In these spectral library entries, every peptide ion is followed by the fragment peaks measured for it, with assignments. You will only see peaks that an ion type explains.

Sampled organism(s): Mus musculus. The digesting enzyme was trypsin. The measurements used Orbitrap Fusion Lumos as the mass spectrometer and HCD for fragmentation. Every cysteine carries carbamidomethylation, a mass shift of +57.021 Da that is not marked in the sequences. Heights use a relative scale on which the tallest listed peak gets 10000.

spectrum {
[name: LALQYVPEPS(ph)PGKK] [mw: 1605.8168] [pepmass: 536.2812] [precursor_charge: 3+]
Ion m/z	Height	assignment
136.075	3560	immonium Y
147.112	1334	y1
157.133	3169	a2
185.128	3618	b2
199.107	2180	internal-PE-CO
227.102	3411	internal-PE
235.144	1716	internal-YV-CO
242.149	4429	internal-LQ
263.139	750	internal-YV
264.135	824	internal-QY-CO
283.176	839	internal-PGK
292.129	1230	internal-QY
298.181	966	y6-H3PO4++
298.213	951	b3
313.187	2021	internal-ALQ
347.171	894	y6++
391.198	950	internal-QYV
405.214	2815	internal-LQY
411.229	2512	y8-H3PO4++
426.272	2615	b4
429.283	3564	y4
460.219	2053	y8++
476.252	2085	internal-ALQY
504.286	665	internal-LQYV
561.342	809	a5
589.334	2976	b5
595.357	8413	y6-H3PO4
646.315	558	y11-H2O++
688.406	1198	b6
693.336	5059	y6
724.398	704	y7-H3PO4
821.452	10000	y8-H3PO4
919.429	6650	y8
1018.503	529	y9
1083.580	851	y10-H3PO4
1181.551	648	y10
}
Certainty: very high, 99%

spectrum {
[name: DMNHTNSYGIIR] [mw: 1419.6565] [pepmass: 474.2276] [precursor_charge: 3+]
Ion m/z	Height	assignment
136.075	7241	immonium Y
175.119	4658	y1
219.079	1443	a2
271.177	1060	y2-NH3
288.203	2308	y2
401.288	1129	y3
458.309	10000	y4
599.226	776	b5
621.370	1771	y5
708.408	845	y6
713.269	594	b6
782.290	1216	b7-H2O
800.298	1060	b7
822.451	602	y7
}
Certainty: very high, 99%